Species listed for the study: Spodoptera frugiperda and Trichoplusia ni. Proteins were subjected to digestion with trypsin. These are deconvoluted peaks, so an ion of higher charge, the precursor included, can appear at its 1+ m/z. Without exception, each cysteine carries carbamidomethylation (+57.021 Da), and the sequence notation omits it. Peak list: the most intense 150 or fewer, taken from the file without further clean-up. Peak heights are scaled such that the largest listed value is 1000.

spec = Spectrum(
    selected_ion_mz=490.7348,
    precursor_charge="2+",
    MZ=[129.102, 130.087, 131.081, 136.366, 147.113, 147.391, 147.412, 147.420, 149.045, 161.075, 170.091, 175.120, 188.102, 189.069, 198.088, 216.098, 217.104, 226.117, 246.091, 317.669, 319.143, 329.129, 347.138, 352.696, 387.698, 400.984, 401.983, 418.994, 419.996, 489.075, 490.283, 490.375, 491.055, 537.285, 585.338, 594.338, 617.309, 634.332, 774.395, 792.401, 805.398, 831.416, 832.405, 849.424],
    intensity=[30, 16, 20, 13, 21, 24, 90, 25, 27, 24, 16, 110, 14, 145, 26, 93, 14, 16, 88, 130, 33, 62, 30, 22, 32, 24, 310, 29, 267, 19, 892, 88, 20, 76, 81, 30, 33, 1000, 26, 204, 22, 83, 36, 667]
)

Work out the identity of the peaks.
- 175.120: y1+ +R
- 537.285: y4+ +TNF
- 634.332: y5+ +P
- 317.669: y5++
- 792.401: y7+ +GT
- 849.424: y8+ +G
- 189.069: b2+ +MG
- 246.091: b3+ +G
- 347.138: b4+ +T
- 617.309: y5-NH3+
- 774.395: y7-H2O+
- 387.698: y7-H2O++
- 831.416: y8-H2O+
- 832.405: y8-NH3+
- 329.129: b4-H2O+
- 161.075: a2+
- 319.143: a4+
- 188.102: internal-TN-CO
- 198.088: internal-TN-H2O
- 216.098: internal-TN

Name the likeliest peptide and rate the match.
MGGTPTNFR 99%

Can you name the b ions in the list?
b2, b3 and b4.